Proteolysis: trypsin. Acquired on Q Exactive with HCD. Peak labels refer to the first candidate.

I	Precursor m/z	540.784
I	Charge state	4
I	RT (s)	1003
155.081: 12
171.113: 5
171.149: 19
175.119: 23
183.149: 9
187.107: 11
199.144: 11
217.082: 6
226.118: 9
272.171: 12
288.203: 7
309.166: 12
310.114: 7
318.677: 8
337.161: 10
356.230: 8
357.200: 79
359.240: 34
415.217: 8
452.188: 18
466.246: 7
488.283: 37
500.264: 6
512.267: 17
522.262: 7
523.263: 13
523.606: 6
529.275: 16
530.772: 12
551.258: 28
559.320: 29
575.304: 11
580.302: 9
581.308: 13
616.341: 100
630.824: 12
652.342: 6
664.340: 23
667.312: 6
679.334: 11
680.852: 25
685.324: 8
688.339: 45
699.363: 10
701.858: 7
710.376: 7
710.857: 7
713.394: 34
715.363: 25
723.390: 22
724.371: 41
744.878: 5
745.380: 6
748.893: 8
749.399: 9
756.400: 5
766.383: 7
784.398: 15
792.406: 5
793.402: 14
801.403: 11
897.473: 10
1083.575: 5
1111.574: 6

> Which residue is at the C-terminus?
The residue is arginine (R).

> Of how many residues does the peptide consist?
The peptide has 22 residues.

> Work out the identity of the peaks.
175.119 = y1 | 288.203 = y2 | 359.240 = y3 | 488.283 = y4 | 559.320 = y5 | 616.341 = y6 | 713.394 = y7 | 357.200 = y7++ | 699.363 = y14++ | 748.893 = y15++ | 337.161 = b4 | 452.188 = b5 | 551.258 = b6 | 664.340 = b7 | 575.304 = b11++ | 652.342 = b13++ | 680.852 = b14++ | 724.371 = b15++ | 801.403 = b17++ | 715.363 = b15-H2O++ | 792.406 = b17-H2O++ | 309.166 = a4 | 523.263 = a6 | 155.081 = PG internal | 226.118 = PGA internal | 310.114 = GHD internal | 749.399 = y15++ iso1

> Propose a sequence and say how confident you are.
AAGHDVIVTREPGGSPGAEAIR, very high, 99%

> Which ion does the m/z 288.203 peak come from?
mz=288.203; ion=y2; description=the last 2 residues (IR), charge 1+

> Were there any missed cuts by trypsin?
1, located after R10.